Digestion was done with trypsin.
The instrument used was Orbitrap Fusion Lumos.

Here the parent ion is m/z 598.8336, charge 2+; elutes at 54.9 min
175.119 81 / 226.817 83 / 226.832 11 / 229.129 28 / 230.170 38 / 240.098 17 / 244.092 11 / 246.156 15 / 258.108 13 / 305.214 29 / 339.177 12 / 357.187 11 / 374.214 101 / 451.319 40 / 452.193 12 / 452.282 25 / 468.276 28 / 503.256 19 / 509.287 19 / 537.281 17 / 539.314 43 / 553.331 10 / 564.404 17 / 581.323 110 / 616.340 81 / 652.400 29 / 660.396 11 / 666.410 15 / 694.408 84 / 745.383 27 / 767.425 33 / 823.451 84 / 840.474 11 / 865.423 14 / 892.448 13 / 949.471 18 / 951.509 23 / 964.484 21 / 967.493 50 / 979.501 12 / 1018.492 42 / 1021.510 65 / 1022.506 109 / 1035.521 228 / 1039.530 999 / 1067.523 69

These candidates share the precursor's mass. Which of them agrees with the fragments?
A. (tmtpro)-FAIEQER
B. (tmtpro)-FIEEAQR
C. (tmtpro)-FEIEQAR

Chosen: C ((tmtpro)-FEIEQAR). Matched b and y ions: 3 for A, 7 for B and 11 for C.

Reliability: secure, 99%
Marked peaks:
175.119 → y1
229.129 → y2-NH3
246.156 → y2
305.214 → intact tag
357.187 → y3-NH3
374.214 → y3
452.282 → b1
503.256 → y4
553.331 → a2
581.323 → b2
616.340 → y5
666.410 → a3
694.408 → b3
745.383 → y6
823.451 → b4
951.509 → b5